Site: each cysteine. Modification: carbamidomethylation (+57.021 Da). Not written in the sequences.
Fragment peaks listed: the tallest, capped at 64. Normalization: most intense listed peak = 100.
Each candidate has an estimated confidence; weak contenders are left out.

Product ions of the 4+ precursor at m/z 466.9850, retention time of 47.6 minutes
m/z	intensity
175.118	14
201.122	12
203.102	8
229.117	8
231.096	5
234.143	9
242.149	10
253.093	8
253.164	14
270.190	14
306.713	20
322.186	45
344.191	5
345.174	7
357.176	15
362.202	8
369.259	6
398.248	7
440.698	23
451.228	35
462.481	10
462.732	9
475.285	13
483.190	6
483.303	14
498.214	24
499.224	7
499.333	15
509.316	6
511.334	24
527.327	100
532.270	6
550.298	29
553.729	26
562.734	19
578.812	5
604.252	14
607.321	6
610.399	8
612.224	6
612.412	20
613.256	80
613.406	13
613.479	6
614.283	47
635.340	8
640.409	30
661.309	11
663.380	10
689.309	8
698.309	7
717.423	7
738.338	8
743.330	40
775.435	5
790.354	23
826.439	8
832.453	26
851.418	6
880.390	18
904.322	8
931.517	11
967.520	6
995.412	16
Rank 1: LRVTGLTEDHEYEFR
Estimated probability: 0.99
Mods: none
Explained intensity: 65%
Neutral mass: 1863.911 Da
Stretches of unproven order: L1-R2
Peak assignments: y1 +R 175.12 | y2 +F 322.19 | y3 +E 451.23 | y4 +Y 614.28 | y5 +E 743.33 | y6 +H 880.39 | y6(2+) 440.70 | y7 +D 995.41 | y7(2+) 498.21 | y8(2+) +E 562.73 | y9(2+) +T 613.26 | y11(2+) +GL 698.31 | b2 +LR 270.19 | b3 +V 369.26 | b5 +TG 527.33 | b6 +L 640.41 | y8-H2O(2+) 553.73 | y9-H2O(2+) 604.25 | y11-H2O(2+) 689.31 | b2-NH3 253.16 | b5-H2O 509.32 | b9-H2O 967.52 | a5 499.33 | a6 612.41 | parent-H2O(4+) 462.48 | parent-NH3(4+) 462.73 | internal-VT 201.12 | internal-TE-CO 203.10 | internal-TE 231.10 | internal-DH 253.09
Likely interfering peptide: RIQLVEEELDR/3 at m/z 467.26, with b3 398.25 | b4 511.33 | y4 532.27 | b5 610.40 | y5 661.31 | y6 790.35

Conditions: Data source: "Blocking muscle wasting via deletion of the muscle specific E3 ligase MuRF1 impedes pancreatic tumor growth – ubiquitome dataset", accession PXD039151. The sample was obtained from Mus musculus. Experimental condition: material: tibialis anterior muscle (pooled); extract: diGly (K-ε-GG) ubiquitin remnant peptide enrichment. The digestion used trypsin. MS instrument: Orbitrap Fusion Lumos | fragmentation: HCD.